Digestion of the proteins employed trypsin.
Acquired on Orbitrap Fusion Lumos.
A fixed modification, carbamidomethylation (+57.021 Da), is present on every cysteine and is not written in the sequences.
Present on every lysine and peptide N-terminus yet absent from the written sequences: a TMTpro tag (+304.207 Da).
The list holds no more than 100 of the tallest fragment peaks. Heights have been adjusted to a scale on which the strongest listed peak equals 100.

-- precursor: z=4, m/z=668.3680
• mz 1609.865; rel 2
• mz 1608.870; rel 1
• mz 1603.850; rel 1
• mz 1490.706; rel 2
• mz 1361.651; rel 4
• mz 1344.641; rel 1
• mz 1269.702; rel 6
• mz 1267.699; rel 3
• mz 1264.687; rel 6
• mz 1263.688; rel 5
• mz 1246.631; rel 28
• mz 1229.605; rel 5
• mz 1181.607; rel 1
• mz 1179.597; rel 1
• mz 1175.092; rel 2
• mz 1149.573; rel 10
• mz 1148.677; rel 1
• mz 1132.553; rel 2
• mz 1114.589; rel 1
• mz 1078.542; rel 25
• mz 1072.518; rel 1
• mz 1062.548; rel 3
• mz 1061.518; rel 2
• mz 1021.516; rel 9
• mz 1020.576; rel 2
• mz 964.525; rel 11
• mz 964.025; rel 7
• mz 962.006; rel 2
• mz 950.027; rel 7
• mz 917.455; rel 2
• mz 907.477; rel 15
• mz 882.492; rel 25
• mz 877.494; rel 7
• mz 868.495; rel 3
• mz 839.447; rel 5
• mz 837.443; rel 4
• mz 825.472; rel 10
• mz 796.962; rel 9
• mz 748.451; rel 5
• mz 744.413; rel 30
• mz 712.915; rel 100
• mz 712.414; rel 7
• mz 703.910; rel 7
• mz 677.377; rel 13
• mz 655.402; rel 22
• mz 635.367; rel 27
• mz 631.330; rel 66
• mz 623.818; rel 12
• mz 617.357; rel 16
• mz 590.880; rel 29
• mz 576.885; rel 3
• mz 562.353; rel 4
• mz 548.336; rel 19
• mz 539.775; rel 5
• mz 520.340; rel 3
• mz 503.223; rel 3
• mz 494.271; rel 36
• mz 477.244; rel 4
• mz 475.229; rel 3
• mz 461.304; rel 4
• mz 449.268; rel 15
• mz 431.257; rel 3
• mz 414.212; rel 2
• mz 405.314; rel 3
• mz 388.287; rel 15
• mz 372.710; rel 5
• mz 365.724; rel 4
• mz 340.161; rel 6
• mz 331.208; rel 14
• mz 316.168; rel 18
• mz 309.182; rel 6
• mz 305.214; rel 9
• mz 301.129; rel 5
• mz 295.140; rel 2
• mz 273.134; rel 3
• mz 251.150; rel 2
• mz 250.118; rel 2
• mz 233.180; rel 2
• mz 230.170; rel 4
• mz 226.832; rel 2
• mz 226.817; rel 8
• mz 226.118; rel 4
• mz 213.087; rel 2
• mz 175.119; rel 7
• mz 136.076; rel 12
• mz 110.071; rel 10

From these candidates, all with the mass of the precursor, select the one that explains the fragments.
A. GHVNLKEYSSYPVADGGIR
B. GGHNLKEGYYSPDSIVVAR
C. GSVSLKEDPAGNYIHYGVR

Answer: C, GSVSLKEDPAGNYIHYGVR. Matched fragment ions of the b and y series: 2 for A, 1 for B and 28 for C.

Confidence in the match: secure
Annotation: y1 +R 175.12 | y3 +GV 331.21 | y4 +Y 494.27 | y5 +H 631.33 | y5^2 316.17 | y6 +I 744.41 | y6^2 372.71 | y7 +Y 907.48 | y8 +N 1021.52 | y9 +G 1078.54 | y9^2 539.78 | y10 +A 1149.57 | y11 +P 1246.63 | y11^2 623.82 | y12 +D 1361.65 | y13 +E 1490.71 | y14^2 +K 962.01 | b2 +GS 449.27 | b3 +V 548.34 | b4 +S 635.37 | b5 +L 748.45 | b6^2 +K 590.88 | b7^2 +E 655.40 | b8^2 +D 712.92 | b10^2 +PA 796.96 | b11^2 +G 825.47 | b12^2 +N 882.49 | b13^2 +Y 964.03 | y4-NH3 477.24 | y9-NH3 1061.52 | y10-NH3 1132.55 | y11-NH3 1229.61 | y12-NH3 1344.64 | b2-H2O 431.26 | b4-H2O 617.36 | b8-H2O^2 703.91 | a3 520.34 | int(DP) 213.09 | int(PAG) 226.12 | int(IH) 251.15 | int(HY-CO) 273.13 | int(HY) 301.13 | int(PAGN) 340.16 | int(YIH) 414.21 | int(PAGNY) 503.22 | int(KE) 562.35 | int(KED) 677.38 | immonium H 110.07 | immonium Y 136.08 | intact tag 305.21 | b13^2 isotope 964.53